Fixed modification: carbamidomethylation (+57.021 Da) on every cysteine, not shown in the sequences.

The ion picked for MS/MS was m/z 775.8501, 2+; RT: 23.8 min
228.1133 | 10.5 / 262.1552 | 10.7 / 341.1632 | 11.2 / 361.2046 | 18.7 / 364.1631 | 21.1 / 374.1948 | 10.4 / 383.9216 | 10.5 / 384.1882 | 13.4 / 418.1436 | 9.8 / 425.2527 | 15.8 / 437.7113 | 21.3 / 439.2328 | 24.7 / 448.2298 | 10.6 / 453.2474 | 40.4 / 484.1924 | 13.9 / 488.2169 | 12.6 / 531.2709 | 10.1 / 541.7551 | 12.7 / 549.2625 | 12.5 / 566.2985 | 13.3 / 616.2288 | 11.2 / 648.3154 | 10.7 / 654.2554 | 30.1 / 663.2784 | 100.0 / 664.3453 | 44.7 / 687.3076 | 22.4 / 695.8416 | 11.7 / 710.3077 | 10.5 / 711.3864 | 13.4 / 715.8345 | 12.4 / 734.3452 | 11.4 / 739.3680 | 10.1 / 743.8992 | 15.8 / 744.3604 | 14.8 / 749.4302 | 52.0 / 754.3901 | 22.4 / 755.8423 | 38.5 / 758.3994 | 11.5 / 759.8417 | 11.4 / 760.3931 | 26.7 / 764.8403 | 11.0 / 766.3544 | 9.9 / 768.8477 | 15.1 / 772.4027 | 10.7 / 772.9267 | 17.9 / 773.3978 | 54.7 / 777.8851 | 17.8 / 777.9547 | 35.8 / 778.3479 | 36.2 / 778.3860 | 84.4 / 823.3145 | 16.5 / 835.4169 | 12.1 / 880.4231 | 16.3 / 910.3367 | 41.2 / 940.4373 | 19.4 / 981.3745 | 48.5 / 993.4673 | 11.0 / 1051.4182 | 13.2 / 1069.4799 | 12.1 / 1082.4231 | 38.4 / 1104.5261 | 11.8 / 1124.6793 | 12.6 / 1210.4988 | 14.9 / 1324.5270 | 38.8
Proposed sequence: LLGGQTASCPSDGCK (prob. 99%)
Modifications: only the fixed ones
Molecular formula: C61H103N19O24S2
Calculated mass: 1549.6865 Da
Precursor error: -0.5 ppm
Matched intensity: 26%
Neutral mass: 1549.686 Da
Residues whose order the peaks leave open: P10-D12, G13-K15
Fragment ions: 364.16 (y3), 654.26 (y13-NH3^2), 663.28 (y6), 710.31 (y14-H2O^2), 823.31 (y7), 910.34 (y8), 981.37 (y9), 1082.42 (y10), 1210.50 (y11), 1324.53 (y13)

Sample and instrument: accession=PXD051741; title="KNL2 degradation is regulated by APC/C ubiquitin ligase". Organism of origin: Arabidopsis thaliana. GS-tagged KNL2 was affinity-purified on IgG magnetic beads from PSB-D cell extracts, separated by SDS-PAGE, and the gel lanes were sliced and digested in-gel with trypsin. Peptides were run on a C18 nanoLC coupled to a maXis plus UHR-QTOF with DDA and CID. Sample details: extract: IgG bead affinity purification, in-gel tryptic digest. Peptides were produced with trypsin as the protease. Note that the instrument was maXis.